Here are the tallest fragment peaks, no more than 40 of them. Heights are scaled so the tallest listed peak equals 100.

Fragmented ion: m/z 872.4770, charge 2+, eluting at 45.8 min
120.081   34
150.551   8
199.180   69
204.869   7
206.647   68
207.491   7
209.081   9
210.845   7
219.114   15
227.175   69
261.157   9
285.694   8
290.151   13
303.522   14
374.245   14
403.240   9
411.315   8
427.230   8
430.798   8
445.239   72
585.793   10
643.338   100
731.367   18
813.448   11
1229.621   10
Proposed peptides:
* LIFAAGPFNGLPTPSGGK (probable)
Modified residues: none
Elemental formula: C82H126N20O22
Calculated mass: 1742.9356 Da
Precursor error: +2.2 ppm
Bonds covered: 6 of 17
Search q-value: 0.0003
Precursor neutral mass: 1742.939 Da
Residues the ladder does not order: A4-N9, G10-L11, P12-T13, P14-S15, G16-K18
Annotated peaks: F immonium 120.081, a2 199.180, int. FA 219.114, b2 227.175, y3 261.157, int. FAA 290.151, b3 374.245, y5-H2O 427.230, y5 445.239, y7 643.338, y9 813.448

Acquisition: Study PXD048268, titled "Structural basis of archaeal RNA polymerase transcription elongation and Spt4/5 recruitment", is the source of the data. The sample analysed here came from Pyrococcus furiosus. Sample details: material: His-tag affinity eluate from cell lysate; genotype: His-tagged rpoD (RNA polymerase subunit D); treatment: pulldown bait: His-tagged RNA polymerase; time: 12 hours growth; medium: half-strength SME with yeast extract, peptone, pyruvate; setting: 95 °C, anaerobic. Proteins were digested with trypsin. The mass spectrometer was Q Exactive HF.